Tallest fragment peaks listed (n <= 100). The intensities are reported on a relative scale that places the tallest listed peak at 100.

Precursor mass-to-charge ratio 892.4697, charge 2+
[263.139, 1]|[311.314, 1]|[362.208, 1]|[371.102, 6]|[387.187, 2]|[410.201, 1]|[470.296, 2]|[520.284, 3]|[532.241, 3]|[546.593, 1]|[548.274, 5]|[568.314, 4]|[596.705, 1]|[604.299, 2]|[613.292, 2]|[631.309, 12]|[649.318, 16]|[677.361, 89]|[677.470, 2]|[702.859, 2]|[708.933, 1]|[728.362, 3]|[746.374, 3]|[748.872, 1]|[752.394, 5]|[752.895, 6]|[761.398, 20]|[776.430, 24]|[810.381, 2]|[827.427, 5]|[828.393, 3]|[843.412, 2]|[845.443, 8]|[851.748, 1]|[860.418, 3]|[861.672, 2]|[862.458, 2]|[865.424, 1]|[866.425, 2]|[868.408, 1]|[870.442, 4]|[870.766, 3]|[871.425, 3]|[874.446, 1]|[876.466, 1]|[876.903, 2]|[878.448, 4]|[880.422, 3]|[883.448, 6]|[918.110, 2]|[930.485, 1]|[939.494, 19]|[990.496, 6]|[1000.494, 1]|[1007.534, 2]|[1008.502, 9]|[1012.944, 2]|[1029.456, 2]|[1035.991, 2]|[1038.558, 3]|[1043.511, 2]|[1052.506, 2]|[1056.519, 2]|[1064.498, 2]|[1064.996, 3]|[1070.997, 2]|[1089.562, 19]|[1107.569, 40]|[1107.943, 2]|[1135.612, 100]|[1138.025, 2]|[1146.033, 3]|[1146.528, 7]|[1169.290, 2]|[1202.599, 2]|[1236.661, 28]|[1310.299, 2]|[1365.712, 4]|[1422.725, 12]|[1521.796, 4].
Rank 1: YVVGQ[Deamidated]TPVYVPYEIR
Est. probability: 0.99
Explained intensity: 79%
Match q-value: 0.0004
Protein: Neurofascin (NFASC, O94856)
Taxon: Homo sapiens
Observed mass: 1782.925 Da
Labelled peaks: 263.14 [b2]; 362.21 [b3]; 387.19 [internal VGQ[Deamidated]T]; 548.27 [b5]; 568.31 [y9²⁺]; 631.31 [b6-H2O]; 649.32 [b6]; 677.36 [y5]; 702.86 [y12-H2O²⁺]; 728.36 [b7-H2O]; 746.37 [b7]; 752.39 [y13-H2O²⁺]; 752.90 [y13-NH3²⁺]; 761.40 [y13²⁺]; 776.43 [y6]; 827.43 [b8-H2O]; 845.44 [b8]; 939.49 [y7]; 990.50 [b9-H2O]; 1008.50 [b9]; 1038.56 [y8]; 1089.56 [b10-H2O]; 1107.57 [b10]; 1135.61 [y9]; 1236.66 [y10]; 1365.71 [y11]; 1422.73 [y12]; 1521.80 [y13]

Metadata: Derived from Homo sapiens. Experimental condition: material: cerebral cortex; time: adult. The proteins were cleaved with trypsin. Which instrument and fragmentation? LTQ Orbitrap Velos and CID.